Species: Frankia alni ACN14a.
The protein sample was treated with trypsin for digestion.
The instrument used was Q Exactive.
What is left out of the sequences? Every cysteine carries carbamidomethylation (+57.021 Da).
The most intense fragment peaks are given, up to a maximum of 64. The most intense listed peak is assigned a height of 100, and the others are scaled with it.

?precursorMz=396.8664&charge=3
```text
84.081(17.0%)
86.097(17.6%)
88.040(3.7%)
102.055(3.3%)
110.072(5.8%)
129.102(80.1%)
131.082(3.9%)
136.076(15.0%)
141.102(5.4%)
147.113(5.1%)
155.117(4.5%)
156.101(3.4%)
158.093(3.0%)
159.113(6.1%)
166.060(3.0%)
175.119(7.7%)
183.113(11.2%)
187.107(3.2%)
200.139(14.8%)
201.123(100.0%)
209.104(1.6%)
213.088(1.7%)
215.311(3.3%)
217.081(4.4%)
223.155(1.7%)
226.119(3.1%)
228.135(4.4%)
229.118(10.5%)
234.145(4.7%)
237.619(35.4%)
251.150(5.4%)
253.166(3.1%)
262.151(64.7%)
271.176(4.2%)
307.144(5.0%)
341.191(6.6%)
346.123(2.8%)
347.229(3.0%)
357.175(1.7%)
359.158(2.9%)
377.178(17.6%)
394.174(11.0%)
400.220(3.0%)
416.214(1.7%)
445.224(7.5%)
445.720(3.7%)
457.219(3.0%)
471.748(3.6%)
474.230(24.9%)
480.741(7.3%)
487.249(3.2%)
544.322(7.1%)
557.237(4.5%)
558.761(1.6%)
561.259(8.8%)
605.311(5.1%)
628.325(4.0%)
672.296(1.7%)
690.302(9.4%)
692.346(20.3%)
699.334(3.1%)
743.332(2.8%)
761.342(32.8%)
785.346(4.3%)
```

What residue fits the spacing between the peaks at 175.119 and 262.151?
The residue mass of serine (S) is 87.032, which matches the gap of 87.032.

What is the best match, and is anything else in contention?
DLAKAESPDSR - very strong

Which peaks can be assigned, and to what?
201.123 (a2), 262.151 (y2), 237.619 (y4^2), 761.342 (y7), 474.230 (y4), 86.097 (Imm-L/I), 377.178 (y3), 84.081 (Imm-K-NH3), 200.139 (internal-AK), 229.118 (b2), 690.302 (y6), 561.259 (y5), 175.119 (y1), 445.224 (y8^2), 480.741 (y9^2), 217.081 (internal-ES), 271.176 (internal-AKA), 628.325 (b6), 88.040 (a1), 102.055 (Imm-E), 158.093 (y1-NH3), 400.220 (internal-AKAE), 743.332 (y7-H2O), 416.214 (internal-KAES), 672.296 (y6-H2O), 213.088 (internal-PD)

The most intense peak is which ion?
m/z 201.123 represents a2, namely the first 2 residues (DL), charge 1+, minus CO.

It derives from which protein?
Propionyl-CoA carboxylase beta chain (PCCase) (Propanoyl-CoA:carbon dioxide ligase) (pcc, Q0RRE6), residues 412 to 422.

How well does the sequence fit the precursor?
The calculated value is m/z 396.8667, and the resulting error is -0.7 ppm.

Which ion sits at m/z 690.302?
The identity of the m/z 690.302 peak is y6: the last 6 residues (ESPDSR), charge 1+.